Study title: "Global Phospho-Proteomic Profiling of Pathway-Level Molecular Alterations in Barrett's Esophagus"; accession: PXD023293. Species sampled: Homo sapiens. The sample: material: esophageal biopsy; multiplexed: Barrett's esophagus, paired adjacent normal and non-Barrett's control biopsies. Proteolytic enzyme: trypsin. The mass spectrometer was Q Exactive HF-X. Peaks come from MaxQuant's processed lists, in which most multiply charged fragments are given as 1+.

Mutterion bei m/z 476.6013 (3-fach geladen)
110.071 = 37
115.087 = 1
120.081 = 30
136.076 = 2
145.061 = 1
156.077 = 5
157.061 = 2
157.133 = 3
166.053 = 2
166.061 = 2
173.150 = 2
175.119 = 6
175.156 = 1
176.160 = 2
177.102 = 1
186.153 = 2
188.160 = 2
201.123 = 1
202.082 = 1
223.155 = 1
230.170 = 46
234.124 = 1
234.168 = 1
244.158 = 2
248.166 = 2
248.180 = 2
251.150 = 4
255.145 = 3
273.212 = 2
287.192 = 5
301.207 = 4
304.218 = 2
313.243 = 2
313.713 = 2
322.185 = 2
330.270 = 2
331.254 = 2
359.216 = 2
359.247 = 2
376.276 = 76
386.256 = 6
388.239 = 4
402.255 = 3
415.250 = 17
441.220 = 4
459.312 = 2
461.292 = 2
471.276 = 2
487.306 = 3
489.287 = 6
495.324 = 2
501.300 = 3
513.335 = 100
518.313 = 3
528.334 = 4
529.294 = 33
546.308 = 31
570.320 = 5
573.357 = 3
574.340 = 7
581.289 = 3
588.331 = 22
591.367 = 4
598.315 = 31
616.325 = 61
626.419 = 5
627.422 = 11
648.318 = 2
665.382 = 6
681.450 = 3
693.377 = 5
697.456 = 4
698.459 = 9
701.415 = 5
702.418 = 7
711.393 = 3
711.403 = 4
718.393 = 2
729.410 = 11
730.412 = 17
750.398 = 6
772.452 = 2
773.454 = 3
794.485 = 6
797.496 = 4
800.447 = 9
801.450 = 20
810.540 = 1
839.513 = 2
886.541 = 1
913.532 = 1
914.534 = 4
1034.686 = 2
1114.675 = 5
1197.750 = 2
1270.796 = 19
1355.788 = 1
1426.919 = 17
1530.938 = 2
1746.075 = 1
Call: (tmt)-ASTGFGSNTK(tmt) 0.99
Modified residues: a TMT 6/10/11-plex tag on the N-terminus and a TMT 6/10/11-plex tag on K10 | Formula: C56[13C]8H104N14[15N]2O20 | Theoretical neutral mass: 1426.7822 Da | Bond coverage: 8 of 9 | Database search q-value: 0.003 | Source protein: Claudin-18 (CLDN18, P56856) | Position in protein: 227-236 | Taxon: Homo sapiens | Observed mass: 1426.782 Da | Stretches of unproven order: N8-T9
Annotated peaks: Imm-F = 120.081; cleaved tag = 230.170; a1 = 273.212; b1 = 301.207; y1-NH3 = 359.247; y1 = 376.276; b2 = 388.239; y2-H2O = 459.312; a3 = 461.292; b3-H2O = 471.276; b3 = 489.287; a4 = 518.313; b4 = 546.308; y3-H2O = 573.357; y3-NH3 = 574.340; y3 = 591.367; a5 = 665.382; b5 = 693.377; y5-NH3 = 718.393; b6 = 750.398